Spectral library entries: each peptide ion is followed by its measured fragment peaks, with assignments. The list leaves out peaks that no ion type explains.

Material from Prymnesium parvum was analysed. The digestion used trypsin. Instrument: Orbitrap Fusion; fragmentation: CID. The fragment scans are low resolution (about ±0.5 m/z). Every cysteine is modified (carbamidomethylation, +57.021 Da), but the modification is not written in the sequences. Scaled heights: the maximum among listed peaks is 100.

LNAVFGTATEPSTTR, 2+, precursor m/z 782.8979
pico 299.3 intens. 15 [b3]
pico 370.3 intens. 9 [a4]
pico 398.2 intens. 17 [b4]
pico 446.2 intens. 4 [y4-H2O]
pico 517.2 intens. 4 [a5]
pico 528.3 intens. 9 [b5-NH3]
pico 545.3 intens. 16 [b5]
pico 561.3 intens. 100 [y5]
pico 585.2 intens. 5 [b6-NH3]
pico 602.4 intens. 6 [b6]
pico 685.5 intens. 4 [b7-H2O]
pico 686.3 intens. 8 [b7-NH3]
pico 690.4 intens. 27 [y6]
pico 703.4 intens. 6 [b7]
pico 756.4 intens. 8 [b8-H2O]
pico 757.5 intens. 14 [b8-NH3]
pico 773.4 intens. 15 [y7-H2O]
pico 774.0 intens. 55 [precursor-H2O++]
pico 791.4 intens. 47 [y7]
pico 857.6 intens. 8 [b9-H2O]
pico 862.5 intens. 23 [y8]
pico 875.5 intens. 5 [b9]
pico 963.5 intens. 12 [y9]
pico 986.5 intens. 24 [b10-H2O]
pico 1004.5 intens. 37 [b10]
pico 1020.5 intens. 46 [y10]
pico 1149.5 intens. 9 [y11-H2O]
pico 1167.6 intens. 94 [y11]
pico 1266.8 intens. 6 [y12]
pico 1337.8 intens. 6 [y13]
Confidence: near certain, 99%

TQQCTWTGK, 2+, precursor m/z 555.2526
pico 204.2 intens. 7 [y2]
pico 212.1 intens. 3 [b2-H2O]
pico 230.1 intens. 49 [b2]
pico 305.1 intens. 18 [y3]
pico 358.2 intens. 11 [b3]
pico 440.7 intens. 4 [y7++]
pico 491.3 intens. 11 [y4]
pico 501.3 intens. 3 [b4-NH3]
pico 504.7 intens. 5 [y8++]
pico 518.2 intens. 7 [b4]
pico 546.3 intens. 32 [precursor-H2O++]
pico 592.4 intens. 8 [y5]
pico 619.2 intens. 4 [b5]
pico 752.4 intens. 33 [y6]
pico 753.3 intens. 6 [y6 isotope]
pico 805.3 intens. 6 [b6]
pico 863.4 intens. 10 [y7-NH3]
pico 864.3 intens. 3 [y7-NH3 isotope]
pico 880.4 intens. 100 [y7]
pico 888.3 intens. 4 [b7-H2O]
pico 906.3 intens. 6 [b7]
Confidence: near certain, 99%

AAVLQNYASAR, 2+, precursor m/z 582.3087
pico 175.1 intens. 8 [y1]
pico 242.2 intens. 13 [b3]
pico 327.1 intens. 9 [a4]
pico 333.1 intens. 12 [y3]
pico 386.2 intens. 8 [y4-H2O]
pico 404.2 intens. 10 [y4]
pico 511.3 intens. 13 [y9++]
pico 550.2 intens. 9 [y5-NH3]
pico 573.3 intens. 100 [precursor-H2O++]
pico 681.3 intens. 20 [y6]
pico 809.4 intens. 27 [y7]
pico 922.6 intens. 12 [y8]
Confidence: near certain, 99%

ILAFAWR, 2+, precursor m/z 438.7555
pico 199.2 intens. 30 [a2]
pico 227.1 intens. 45 [b2]
pico 298.2 intens. 10 [b3]
pico 344.3 intens. 8 [y2-NH3]
pico 361.3 intens. 7 [y2]
pico 429.8 intens. 61 [precursor-H2O++]
pico 432.1 intens. 16 [y3]
pico 516.4 intens. 5 [b5]
pico 579.5 intens. 8 [y4]
pico 650.4 intens. 100 [y5]
Confidence: near certain, 98%